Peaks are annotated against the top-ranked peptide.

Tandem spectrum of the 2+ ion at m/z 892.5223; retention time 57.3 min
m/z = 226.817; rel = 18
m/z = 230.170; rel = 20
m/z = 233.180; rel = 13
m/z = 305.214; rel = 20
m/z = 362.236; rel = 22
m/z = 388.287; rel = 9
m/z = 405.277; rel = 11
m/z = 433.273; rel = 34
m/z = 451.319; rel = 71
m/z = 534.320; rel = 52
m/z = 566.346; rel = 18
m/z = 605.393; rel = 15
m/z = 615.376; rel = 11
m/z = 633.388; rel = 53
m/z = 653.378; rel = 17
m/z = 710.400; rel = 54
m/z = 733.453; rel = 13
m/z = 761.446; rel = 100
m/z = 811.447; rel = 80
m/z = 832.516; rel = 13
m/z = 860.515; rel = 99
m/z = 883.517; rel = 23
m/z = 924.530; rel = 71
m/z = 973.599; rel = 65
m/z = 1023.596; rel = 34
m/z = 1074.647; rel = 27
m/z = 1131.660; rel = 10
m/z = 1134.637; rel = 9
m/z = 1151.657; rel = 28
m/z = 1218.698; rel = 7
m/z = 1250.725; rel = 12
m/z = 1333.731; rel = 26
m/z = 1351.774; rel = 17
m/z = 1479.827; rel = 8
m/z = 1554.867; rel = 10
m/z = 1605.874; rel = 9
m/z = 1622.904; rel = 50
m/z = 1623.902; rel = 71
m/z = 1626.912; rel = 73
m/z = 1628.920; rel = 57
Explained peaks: 451.319 y1, 566.346 y2, 653.378 y3, 710.400 y4, 811.447 y5, 924.530 y6, 1023.596 y7, 1151.657 y8, 1250.725 y9, 1351.774 y10, 362.236 b1, 433.273 b2, 534.320 b3, 633.388 b4, 761.446 b5, 860.515 b6, 973.599 b7, 1074.647 b8, 1131.660 b9, 1218.698 b10, 1333.731 b11, 1134.637 y8-NH3, 615.376 b4-H2O, 405.277 a2, 605.393 a4, 733.453 a5, 832.516 a6, 883.517 precursor-H2O++, 305.214 whole tag
Best candidate: (tmtpro)-GATVQVITGSDK(tmtpro)
Confidence: 99%
Error: -2.0 ppm; Backbone bonds with an ion: 11 of 11; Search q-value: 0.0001; Protein match: Large ribosomal subunit protein uL24 (rplX, Q6MPB7); Taxon: Bdellovibrio bacteriovorus

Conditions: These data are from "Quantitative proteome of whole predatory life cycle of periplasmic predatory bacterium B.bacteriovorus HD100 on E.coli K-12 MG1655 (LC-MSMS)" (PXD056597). Material from Bdellovibrio bacteriovorus HD100 was analysed. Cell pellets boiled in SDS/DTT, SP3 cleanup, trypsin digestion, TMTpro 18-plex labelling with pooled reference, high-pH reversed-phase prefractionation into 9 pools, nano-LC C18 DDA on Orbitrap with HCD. Conditions of this sample: strain: HD100 and K-12 MG1655; material: cell pellet; genotype: wild type; medium: Ca/HEPES buffer. Peptides were produced with trypsin as the protease. Acquisition instrument: Orbitrap Fusion Lumos.